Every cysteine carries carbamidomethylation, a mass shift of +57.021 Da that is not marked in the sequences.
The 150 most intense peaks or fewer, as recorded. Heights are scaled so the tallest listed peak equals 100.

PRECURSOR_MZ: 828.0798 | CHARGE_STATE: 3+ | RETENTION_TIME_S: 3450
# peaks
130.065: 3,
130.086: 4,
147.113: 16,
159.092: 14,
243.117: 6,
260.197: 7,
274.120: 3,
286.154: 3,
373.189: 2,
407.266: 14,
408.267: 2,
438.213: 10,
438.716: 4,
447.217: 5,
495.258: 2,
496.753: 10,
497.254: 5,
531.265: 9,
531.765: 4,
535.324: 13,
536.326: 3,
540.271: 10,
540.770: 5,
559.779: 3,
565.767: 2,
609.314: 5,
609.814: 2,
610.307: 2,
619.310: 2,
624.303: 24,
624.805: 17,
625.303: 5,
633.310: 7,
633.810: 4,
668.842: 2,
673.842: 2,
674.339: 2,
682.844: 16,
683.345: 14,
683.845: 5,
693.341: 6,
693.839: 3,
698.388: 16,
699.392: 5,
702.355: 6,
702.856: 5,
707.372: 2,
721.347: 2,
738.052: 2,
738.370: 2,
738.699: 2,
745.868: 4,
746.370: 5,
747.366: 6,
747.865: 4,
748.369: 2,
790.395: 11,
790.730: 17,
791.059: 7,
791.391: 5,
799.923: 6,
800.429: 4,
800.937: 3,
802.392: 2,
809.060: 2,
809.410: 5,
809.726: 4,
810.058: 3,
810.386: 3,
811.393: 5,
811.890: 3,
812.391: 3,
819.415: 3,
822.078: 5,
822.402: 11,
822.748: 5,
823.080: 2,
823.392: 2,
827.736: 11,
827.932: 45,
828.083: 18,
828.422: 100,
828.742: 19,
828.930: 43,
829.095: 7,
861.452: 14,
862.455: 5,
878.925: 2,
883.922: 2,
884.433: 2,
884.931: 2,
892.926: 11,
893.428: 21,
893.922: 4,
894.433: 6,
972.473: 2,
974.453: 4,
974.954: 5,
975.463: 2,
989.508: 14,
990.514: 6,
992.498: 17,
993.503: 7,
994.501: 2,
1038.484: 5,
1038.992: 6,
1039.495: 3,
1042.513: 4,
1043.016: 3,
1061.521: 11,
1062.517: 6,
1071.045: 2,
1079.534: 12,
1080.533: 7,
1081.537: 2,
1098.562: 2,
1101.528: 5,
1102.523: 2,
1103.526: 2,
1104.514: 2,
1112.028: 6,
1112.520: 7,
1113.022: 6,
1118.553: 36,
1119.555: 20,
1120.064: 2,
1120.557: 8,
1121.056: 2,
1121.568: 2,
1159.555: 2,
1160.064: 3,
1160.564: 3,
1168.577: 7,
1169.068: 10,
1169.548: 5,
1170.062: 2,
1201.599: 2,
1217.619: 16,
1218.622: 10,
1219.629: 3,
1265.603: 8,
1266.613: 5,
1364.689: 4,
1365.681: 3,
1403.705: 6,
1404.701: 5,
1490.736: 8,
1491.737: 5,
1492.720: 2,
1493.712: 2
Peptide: RLCSGFTAVSWVEQYYQFLK
Confidence in the match: very strong
Mods: only the fixed ones; Monoisotopic mass: 2481.2151 Da; Precursor error: +1.0 ppm; Explained intensity: 65%; Neutral mass: 2481.218 Da; Order not shown by the fragments: R1-F6
Explained peaks:
147.113	y1
260.197	y2
407.266	y3
535.324	y4
698.388	y5
861.452	y6
989.508	y7
495.258	y7²⁺
1118.553	y8
559.779	y8²⁺
1217.619	y9
609.314	y9²⁺
1403.705	y10
702.355	y10²⁺
1490.736	y11
745.868	y11²⁺
721.347	b6
822.402	b7
893.428	b8
447.217	b8²⁺
992.498	b9
496.753	b9²⁺
1079.534	b10
540.271	b10²⁺
1265.603	b11
633.310	b11²⁺
1364.689	b12
682.844	b12²⁺
747.366	b13²⁺
811.393	b14²⁺
892.926	b15²⁺
974.453	b16²⁺
1038.484	b17²⁺
1112.028	b18²⁺
1168.577	b19²⁺
130.086	y1-NH3
972.473	y7-NH3
1101.528	y8-NH3
693.341	y10-H2O²⁺
438.213	b8-H2O²⁺
1061.521	b10-H2O
531.265	b10-H2O²⁺
624.303	b11-H2O²⁺
673.842	b12-H2O²⁺
738.370	b13-H2O²⁺
802.392	b14-H2O²⁺
883.922	b15-H2O²⁺
1159.555	b19-H2O²⁺
822.078	p-H2O³⁺
828.083	p³⁺
274.120	int(LC)
286.154	int(WV)
373.189	int(VSW)
159.092	immonium W
408.267	y3 iso1
438.716	b8-H2O²⁺ iso1
497.254	b9²⁺ iso1
531.765	b10-H2O²⁺ iso1
536.326	y4 iso1
540.770	b10²⁺ iso1
609.814	y9²⁺ iso1
624.805	b11-H2O²⁺ iso1
625.303	b11-H2O²⁺ iso2
633.810	b11²⁺ iso1
674.339	b12-H2O²⁺ iso1
683.345	b12²⁺ iso1
683.845	b12²⁺ iso2
693.839	y10-H2O²⁺ iso1
699.392	y5 iso1
702.856	y10²⁺ iso1
746.370	y11²⁺ iso1
747.865	b13²⁺ iso1
748.369	b13²⁺ iso2
811.890	b14²⁺ iso1
812.391	b14²⁺ iso2
862.455	y6 iso1
894.433	b8 iso1
974.954	b16²⁺ iso1
975.463	b16²⁺ iso2
990.514	y7 iso1
993.503	b9 iso1
994.501	b9 iso2
1038.992	b17²⁺ iso1
1039.495	b17²⁺ iso2
1062.517	b10-H2O iso1
1080.533	b10 iso1
1081.537	b10 iso2
1102.523	y8-NH3 iso1
1103.526	y8-NH3 iso2
1112.520	b18²⁺ iso1
1113.022	b18²⁺ iso2
1119.555	y8 iso1
1120.557	y8 iso2
1121.568	y8 iso3
1160.064	b19-H2O²⁺ iso1
1160.564	b19-H2O²⁺ iso2
1218.622	y9 iso1
1219.629	y9 iso2
1266.613	b11 iso1
1365.681	b12 iso1
1404.701	y10 iso1
1491.737	y11 iso1

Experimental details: The experiment used HCD for fragmentation. The sample consists of synthetic peptides.